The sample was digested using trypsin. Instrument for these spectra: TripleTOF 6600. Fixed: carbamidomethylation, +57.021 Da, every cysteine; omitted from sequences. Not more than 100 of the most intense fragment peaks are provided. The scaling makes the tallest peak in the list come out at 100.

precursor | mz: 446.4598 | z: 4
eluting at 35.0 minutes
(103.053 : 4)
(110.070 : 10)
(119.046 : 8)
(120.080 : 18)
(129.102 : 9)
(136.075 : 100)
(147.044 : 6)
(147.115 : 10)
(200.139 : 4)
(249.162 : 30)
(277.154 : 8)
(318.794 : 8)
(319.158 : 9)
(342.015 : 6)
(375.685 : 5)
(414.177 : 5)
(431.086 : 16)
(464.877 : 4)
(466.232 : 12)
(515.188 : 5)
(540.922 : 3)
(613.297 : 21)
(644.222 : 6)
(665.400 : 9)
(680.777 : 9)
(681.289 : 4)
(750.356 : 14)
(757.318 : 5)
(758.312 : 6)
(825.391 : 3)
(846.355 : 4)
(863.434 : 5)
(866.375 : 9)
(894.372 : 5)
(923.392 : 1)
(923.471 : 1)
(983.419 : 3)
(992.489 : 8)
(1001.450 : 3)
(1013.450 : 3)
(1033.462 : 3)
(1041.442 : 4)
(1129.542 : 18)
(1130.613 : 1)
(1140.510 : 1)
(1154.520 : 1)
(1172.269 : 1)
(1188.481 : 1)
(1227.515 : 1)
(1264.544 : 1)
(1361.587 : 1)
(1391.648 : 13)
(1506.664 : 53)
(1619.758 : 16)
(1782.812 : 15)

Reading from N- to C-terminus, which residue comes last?
That is lysine (K).

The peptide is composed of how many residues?
A total of 14 residues.

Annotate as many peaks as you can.
147.12 is y1 +K, 319.16 is y3 +GD, 466.23 is y4 +F, 613.30 is y5 +F, 750.36 is y6 +H, 375.69 is y6^2, 863.43 is y7 +I, 992.49 is y8 +E, 1129.54 is y9 +H, 1391.65 is y11 +DF, 1506.66 is y12 +D, 1619.76 is y13 +L, 277.15 is b2 +YL, 1033.46 is b8, 129.10 is y1-H2O, 249.16 is a2, 1782.81 is precursor, 414.18 is internal FHE, 515.19 is internal DDFH, 110.07 is immonium H, 120.08 is immonium F, 136.08 is immonium Y

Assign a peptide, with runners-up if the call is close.
YLDDFHEIHFFGDK, 99%

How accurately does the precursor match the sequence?
Calc. m/z 446.4585, error +2.9 ppm.

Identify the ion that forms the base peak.
The ion immonium Y accounts for m/z 136.075: the immonium ion of tyrosine.

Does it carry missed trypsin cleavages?
Zero.